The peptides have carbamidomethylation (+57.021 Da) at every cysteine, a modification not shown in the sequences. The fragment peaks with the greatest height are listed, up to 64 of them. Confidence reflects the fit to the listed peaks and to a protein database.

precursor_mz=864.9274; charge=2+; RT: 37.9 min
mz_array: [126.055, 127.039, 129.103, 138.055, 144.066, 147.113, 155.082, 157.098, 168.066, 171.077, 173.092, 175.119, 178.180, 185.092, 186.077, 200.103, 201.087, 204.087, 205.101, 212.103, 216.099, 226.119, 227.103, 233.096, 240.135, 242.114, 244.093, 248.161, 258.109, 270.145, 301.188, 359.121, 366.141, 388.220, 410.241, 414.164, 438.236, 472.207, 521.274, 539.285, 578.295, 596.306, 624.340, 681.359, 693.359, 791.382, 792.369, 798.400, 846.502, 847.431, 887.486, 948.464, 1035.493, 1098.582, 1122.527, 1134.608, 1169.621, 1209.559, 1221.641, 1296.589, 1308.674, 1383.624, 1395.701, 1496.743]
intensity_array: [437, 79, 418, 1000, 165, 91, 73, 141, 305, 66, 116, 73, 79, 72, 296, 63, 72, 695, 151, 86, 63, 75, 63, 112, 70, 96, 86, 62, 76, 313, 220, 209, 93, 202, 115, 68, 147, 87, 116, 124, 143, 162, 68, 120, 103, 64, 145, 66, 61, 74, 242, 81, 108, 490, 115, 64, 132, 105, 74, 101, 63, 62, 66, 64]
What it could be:
1) TMTSSSSTTNIDDLKK (0.85)
Modified residues: none; Chemical formula: C69H121N19O30S; Monoisotopic mass: 1727.8247 Da; Intensity explained: 11%; Source protein: Cytoskeleton-associated protein 5 (Ckap5, A2AGT5); Neutral mass: 1727.840 Da; Termini: one end was not made by the enzyme; Order not fixed by the main ion series: T1-M2, S7-K15
Ions assigned:
m/z 129.103: y(1)-18
m/z 147.113: y(1)
m/z 205.101: a(2)
m/z 233.096: b(2)
m/z 1134.608: y(10)
m/z 1221.641: y(11)
m/z 1308.674: y(12)
m/z 1395.701: y(13)
m/z 1496.743: y(14)

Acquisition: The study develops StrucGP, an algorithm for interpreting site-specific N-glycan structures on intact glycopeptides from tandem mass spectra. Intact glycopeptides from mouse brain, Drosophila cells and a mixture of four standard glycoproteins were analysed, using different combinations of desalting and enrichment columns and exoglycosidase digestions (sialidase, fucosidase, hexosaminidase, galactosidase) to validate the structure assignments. Proteins reduced (DTT), alkylated (iodoacetamide), trypsin digested twice, desalted on C18/HLB; intact glycopeptides enriched by Oasis MAX and/or ZIC-HILIC in different orders; some treated with exoglycosidases; LC-MS/MS on Orbitrap Fusion Lumos with stepped collision energy. Recorded for this sample: organism: Mus musculus; material: brain; treatment: sialidase. Digestion: trypsin. Measured on Orbitrap Fusion Lumos (HCD).